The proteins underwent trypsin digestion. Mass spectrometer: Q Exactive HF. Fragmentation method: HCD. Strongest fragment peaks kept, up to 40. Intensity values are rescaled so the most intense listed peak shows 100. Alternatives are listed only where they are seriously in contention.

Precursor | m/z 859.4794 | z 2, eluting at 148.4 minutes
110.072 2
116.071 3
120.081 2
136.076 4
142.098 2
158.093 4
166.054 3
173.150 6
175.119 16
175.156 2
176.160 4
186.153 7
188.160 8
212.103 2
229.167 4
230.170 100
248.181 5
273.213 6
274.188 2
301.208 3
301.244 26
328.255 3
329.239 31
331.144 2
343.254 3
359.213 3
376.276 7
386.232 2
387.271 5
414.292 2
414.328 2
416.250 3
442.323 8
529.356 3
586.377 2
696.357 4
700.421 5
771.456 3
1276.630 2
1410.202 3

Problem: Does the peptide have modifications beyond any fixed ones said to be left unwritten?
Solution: Yes; a TMT 6/10/11-plex tag on the N-terminus and carbamidomethylation on C8.

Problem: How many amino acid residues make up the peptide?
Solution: 14 residues long.

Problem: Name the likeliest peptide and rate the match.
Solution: [TMT6plex]-VISGNATC[Carbamidomethyl]GLEIVR [confident]

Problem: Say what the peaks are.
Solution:
- 230.170: tag ion
- 329.239: b(1)+
- 301.244: a(1)+
- 175.119: y(1)+
- 442.323: b(2)+
- 387.271: y(3)+
- 700.421: b(5)+
- 158.093: y(1)-NH3+
- 529.356: b(3)+
- 771.456: b(6)+
- 274.188: y(2)+
- 414.328: a(2)+
- 331.144: internal C[Carbamidomethyl]GL
- 1276.630: y(12)+
- 586.377: b(4)+